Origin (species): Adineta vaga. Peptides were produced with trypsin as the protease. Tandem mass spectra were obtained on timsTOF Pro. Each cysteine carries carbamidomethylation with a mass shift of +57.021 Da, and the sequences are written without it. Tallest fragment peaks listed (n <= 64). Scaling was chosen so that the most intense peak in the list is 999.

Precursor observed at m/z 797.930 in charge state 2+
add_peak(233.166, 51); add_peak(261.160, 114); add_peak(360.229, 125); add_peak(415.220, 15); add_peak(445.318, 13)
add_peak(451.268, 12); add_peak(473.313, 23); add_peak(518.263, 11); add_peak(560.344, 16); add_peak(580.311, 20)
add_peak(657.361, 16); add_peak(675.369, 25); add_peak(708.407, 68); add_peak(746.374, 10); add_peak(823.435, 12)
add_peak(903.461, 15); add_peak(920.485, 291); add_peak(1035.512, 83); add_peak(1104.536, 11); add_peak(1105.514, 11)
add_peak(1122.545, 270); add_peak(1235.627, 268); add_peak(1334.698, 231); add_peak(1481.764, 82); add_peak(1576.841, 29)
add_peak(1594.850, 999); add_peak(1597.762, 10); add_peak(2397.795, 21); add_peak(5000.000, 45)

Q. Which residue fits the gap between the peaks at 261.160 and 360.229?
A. Peak-to-peak difference 99.069; matches valine (V), residue mass 99.068.

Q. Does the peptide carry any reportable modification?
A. No modifications to list.

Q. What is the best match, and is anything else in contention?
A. LFVISEPDKDYLR (99%)

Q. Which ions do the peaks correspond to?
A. a2 (233.166), b2 (261.160), b3 (360.229), a4 (445.318), y3 (451.268), b4 (473.313), y8++ (518.263), b5 (560.344), y8 (1035.512), y9-H2O (1104.536), y9-NH3 (1105.514), y9 (1122.545), y10 (1235.627), y11 (1334.698), y12 (1481.764), prec (1594.850)

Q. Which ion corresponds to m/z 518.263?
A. The peak at m/z 518.263 belongs to y8++, i.e. the last 8 residues (EPDKDYLR), charge 2+.

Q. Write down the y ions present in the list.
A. y3, y8, y9, y10, y11 and y12.

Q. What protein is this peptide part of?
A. Importin N-terminal domain-containing protein (EDS130_LOCUS15384, A0A814HJE5, Adineta ricciae), residues 102 to 114.

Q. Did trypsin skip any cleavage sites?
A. Yes, 1: after K9.